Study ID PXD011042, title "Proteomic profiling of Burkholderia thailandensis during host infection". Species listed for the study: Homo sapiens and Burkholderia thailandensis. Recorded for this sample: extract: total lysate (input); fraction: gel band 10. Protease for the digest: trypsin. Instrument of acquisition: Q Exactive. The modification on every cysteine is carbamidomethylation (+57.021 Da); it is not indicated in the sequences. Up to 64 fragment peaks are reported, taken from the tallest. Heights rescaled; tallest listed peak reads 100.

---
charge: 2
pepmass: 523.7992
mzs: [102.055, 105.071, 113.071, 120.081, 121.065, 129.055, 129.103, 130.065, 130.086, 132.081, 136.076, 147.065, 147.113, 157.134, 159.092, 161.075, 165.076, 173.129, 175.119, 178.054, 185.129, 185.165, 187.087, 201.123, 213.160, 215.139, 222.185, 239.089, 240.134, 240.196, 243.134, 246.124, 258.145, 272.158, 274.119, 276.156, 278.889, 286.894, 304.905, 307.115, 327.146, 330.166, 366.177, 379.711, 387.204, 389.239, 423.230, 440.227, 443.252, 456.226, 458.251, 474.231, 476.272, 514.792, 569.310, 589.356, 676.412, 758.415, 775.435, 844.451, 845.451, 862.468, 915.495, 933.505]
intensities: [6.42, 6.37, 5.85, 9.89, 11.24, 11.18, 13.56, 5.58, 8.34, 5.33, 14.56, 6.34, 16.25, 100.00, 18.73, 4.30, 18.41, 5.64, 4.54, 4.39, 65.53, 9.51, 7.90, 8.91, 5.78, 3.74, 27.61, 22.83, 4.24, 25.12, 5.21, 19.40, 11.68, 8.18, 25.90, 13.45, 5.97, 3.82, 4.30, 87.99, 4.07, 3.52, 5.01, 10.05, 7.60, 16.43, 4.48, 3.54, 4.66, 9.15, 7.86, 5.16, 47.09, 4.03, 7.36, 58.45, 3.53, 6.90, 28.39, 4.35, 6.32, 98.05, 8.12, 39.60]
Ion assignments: 147.113 y(1), 276.156 y(2), 389.239 y(3), 476.272 y(4), 589.356 y(5), 775.435 y(6), 862.468 y(7), 933.505 y(8), 185.129 b(2), 272.158 b(3), 129.103 y(1)-H2O, 130.086 y(1)-NH3, 258.145 y(2)-H2O, 758.415 y(6)-NH3, 379.711 y(6)-NH3²⁺, 844.451 y(7)-H2O, 915.495 y(8)-H2O, 458.251 y(8)-H2O²⁺, 440.227 b(4)-H2O, 157.134 a(2), 514.792 prec-H2O²⁺, 173.129 LS-CO internal, 201.123 LS internal, 215.139 LE-CO internal, 243.134 LE internal, 246.124 SW-CO internal, 274.119 SW internal, 330.166 SLE internal, 387.204 SWL internal, 443.252 LSLE internal, 102.055 imm(E), 159.092 imm(W)
Suggested sequence: LASWLSLEK - 99%
Modified residues: none | Chemical formula: C49H79N11O14 | Source protein: 30S ribosomal protein S1 (rpsA, A0AAW9CY54) | Position in protein: 101-109 | Organism: Burkholderia thailandensis | Neutral mass: 1045.584 Da | Order not shown by the fragments: none